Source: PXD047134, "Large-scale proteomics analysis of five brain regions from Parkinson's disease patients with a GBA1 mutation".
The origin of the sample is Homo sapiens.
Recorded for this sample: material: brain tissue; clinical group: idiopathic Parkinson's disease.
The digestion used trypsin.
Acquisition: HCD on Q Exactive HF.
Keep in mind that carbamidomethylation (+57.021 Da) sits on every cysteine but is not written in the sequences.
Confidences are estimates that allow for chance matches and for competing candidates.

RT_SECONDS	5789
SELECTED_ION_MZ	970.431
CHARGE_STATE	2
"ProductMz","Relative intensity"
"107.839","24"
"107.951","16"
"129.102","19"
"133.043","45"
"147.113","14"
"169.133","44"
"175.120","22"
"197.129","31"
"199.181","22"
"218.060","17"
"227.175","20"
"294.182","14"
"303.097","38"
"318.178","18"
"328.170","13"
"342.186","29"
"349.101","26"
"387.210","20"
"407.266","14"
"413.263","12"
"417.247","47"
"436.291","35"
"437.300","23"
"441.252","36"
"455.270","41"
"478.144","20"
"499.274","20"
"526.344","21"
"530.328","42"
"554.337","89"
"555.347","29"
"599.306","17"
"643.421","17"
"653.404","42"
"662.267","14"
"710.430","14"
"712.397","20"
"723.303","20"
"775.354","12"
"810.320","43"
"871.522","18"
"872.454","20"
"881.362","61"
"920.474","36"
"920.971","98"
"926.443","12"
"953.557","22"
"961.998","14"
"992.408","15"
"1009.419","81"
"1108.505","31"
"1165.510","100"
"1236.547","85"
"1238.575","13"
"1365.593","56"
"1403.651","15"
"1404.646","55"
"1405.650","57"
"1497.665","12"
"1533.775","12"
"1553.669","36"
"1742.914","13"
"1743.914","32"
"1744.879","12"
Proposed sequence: LLCGMEAGVQASCMQER
Probability: 0.99
Chemical formula: C76H130N24O27S4 | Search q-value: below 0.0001 | Protein: Syntaphilin (SNPH, O15079) | Precursor neutral mass: 1938.847 Da | Order not shown by the fragments: G4-M5, C13-E16
Annotated peaks: immonium C(cam) at 133.043, y1 at 175.120, a2 at 199.181, b2 at 227.175, int(CGM) at 349.101, b3 at 387.210, int(CGME) at 478.144, y5 at 723.303, b7 at 775.354, y6 at 810.320, y7 at 881.362, y8-NH3 at 992.408, y8 at 1009.419, y9 at 1108.505, y10 at 1165.510, y11 at 1236.547, y12 at 1365.593, y14 at 1553.669